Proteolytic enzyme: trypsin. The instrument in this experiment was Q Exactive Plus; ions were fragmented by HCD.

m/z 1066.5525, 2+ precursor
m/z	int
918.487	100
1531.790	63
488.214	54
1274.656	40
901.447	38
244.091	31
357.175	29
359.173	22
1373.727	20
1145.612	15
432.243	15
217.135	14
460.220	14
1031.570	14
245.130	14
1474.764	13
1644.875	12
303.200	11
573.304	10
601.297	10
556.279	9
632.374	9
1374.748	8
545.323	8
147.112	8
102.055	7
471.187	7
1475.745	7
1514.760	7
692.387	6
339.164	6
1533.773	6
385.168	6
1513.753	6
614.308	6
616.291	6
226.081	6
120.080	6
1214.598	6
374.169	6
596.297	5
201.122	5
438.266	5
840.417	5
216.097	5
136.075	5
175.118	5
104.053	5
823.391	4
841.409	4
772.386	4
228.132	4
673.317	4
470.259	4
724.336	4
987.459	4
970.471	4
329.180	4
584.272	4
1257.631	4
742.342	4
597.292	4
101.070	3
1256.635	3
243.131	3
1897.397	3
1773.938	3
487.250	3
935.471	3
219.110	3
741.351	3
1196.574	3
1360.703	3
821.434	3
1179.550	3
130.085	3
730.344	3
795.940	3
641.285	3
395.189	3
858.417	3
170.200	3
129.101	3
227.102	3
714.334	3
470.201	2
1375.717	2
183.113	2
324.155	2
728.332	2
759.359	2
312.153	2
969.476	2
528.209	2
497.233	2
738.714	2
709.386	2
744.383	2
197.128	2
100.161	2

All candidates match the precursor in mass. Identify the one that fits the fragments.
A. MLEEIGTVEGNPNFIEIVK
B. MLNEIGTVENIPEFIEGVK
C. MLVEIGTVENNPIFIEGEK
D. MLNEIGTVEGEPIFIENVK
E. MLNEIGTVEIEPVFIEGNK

Answer: B
Tally of matched b and y ions: 5 for A, 21 for B, 3 for C, 14 for D and 14 for E.

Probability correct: 99%
Matched peaks:
- 918.487: y(8)
- 1531.790: y(14)
- 488.214: b(4)
- 1274.656: y(11)
- 244.091: internal NE
- 357.175: internal LNE
- 359.173: b(3)
- 1373.727: y(12)
- 1145.612: y(10)
- 432.243: y(4)
- 217.135: a(2)
- 460.220: a(4)
- 1031.570: y(9)
- 245.130: b(2)
- 1474.764: y(13)
- 1644.875: y(15)
- 303.200: y(3)
- 573.304: y(10)++
- 601.297: b(5)
- 545.323: y(5)
- 147.112: y(1)
- 102.055: E immonium
- 471.187: b(4)-NH3
- 1514.760: y(14)-NH3
- 692.387: y(6)
- 339.164: internal LNE-H2O
- 616.291: internal PEFIE
- 226.081: internal NE-H2O
- 120.080: F immonium
- 1214.598: b(11)
- 374.169: internal PEF
- 201.122: internal TV
- 840.417: b(8)-H2O
- 216.097: internal NE-CO
- 104.053: M immonium
- 841.409: b(8)-NH3
- 228.132: internal LN
- 673.317: internal PEFIEG
- 470.259: internal LNEI
- 584.272: b(5)-NH3
- 1257.631: y(11)-NH3
- 742.342: b(7)-NH3
- 1256.635: y(11)-H2O
- 243.131: internal EI
- 487.250: internal IPEF
- 935.471: y(17)-H2O++
- 741.351: b(7)-H2O
- 821.434: y(7)
- 130.085: y(1)-NH3
- 641.285: b(6)-NH3
- 129.101: y(1)-H2O
- 227.102: internal PE
- 470.201: b(4)-H2O
- 183.113: internal TV-H2O
- 759.359: b(7)